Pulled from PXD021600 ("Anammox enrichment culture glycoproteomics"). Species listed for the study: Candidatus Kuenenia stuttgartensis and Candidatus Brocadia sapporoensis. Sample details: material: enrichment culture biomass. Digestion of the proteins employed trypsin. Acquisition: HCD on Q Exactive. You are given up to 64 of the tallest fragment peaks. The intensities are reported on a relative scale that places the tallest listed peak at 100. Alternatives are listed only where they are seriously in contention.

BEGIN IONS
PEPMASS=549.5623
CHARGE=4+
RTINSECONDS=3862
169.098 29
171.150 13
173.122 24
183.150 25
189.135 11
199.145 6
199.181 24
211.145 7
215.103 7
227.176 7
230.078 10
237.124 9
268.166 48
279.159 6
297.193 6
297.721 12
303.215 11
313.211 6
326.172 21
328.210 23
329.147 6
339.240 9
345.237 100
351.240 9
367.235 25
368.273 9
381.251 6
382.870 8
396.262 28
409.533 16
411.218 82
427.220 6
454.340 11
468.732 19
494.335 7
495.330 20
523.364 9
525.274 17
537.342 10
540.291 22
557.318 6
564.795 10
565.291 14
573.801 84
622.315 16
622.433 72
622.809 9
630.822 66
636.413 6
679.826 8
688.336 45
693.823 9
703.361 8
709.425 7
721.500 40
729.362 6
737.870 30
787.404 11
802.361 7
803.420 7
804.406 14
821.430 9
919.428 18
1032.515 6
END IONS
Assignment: LLKPAVVVDNPLDTYPDR[Methyl]R
Match confidence: uncertain
Other contenders: LLKPAVVVDNPLDTYPDRR[Methyl], outside chance
The fragments leave the site open.
Protein's organism: Kuenenia stuttgartiensis; Neutral mass: 2194.220 Da
Fragment ions (top candidate): 345.237 y2+; 573.801 y9++; 411.218 y6++; 622.433 b6+; 630.822 y10++; 268.166 int. PAV; 688.336 y11++; 721.500 b7+; 737.870 y12++; 169.098 int. PA; 396.262 int. KPAV; 367.235 int. PAVV; 183.150 int. PL-CO; 199.181 a2+; 173.122 y2++; 328.210 y2-NH3+; 540.291 y4-NH3+; 326.172 int. PLD; 468.732 y7++; 919.428 y7-NH3+; 525.274 y8++; 622.315 y10-NH3++; 565.291 y9-NH3++; 804.406 y6-NH3+; 171.150 int. VV-CO; 787.404 y13++; 230.078 int. DN; 564.795 y9-H2O++; 523.364 b5+; 339.240 int. LKP; 821.430 y6+; 382.870 y9+++; 703.361 y5-NH3+; 679.826 y11-NH3++; 211.145 int. PL; 803.420 y6-H2O+; 215.103 int. VD; 227.176 b2+; 729.362 y12-NH3++; 297.193 int. KPA; 427.220 int. PLDT; 1032.515 y8-NH3+; 329.147 int. VDN; 199.145 int. VV; 557.318 y4+; 279.159 y4++